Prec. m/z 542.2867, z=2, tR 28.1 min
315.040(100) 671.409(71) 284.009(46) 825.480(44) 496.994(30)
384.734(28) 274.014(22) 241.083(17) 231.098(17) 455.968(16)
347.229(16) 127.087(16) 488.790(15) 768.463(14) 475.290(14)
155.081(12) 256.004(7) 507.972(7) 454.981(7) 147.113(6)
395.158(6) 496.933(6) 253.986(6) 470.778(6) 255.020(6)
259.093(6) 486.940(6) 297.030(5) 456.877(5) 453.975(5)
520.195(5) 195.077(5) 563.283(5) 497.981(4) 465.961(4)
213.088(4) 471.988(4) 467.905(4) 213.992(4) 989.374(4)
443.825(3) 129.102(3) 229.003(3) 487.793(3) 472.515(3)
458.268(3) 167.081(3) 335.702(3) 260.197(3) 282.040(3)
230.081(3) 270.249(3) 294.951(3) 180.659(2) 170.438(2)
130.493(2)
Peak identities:
m/z 147.113: y1 +K
m/z 260.197: y2 +L
m/z 347.229: y3 +S
m/z 475.290: y4 +Q
m/z 671.409: y6 +PV
m/z 768.463: y7 +P
m/z 384.734: y7(2+)
m/z 825.480: y8 +G
m/z 259.093: b2 +EE
m/z 129.102: y1-H2O
m/z 241.083: b2-H2O
m/z 395.158: b4-H2O
m/z 231.098: a2
Top hit: EEGPPVQSLK
Reliability: 99%
Molecular formula: C47H78N12O17
Calculated mass: 1082.5608 Da
Mass error: -1.8 ppm
Protein: HCLS1-binding protein 3 (HS1BP3, Q53T59)
Position in protein: 178-187
Species: Homo sapiens
Precursor neutral mass: 1082.559 Da
Order not shown by the fragments: P5-V6

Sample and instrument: The sample under study is from Homo sapiens. Fragmentation was carried out by HCD.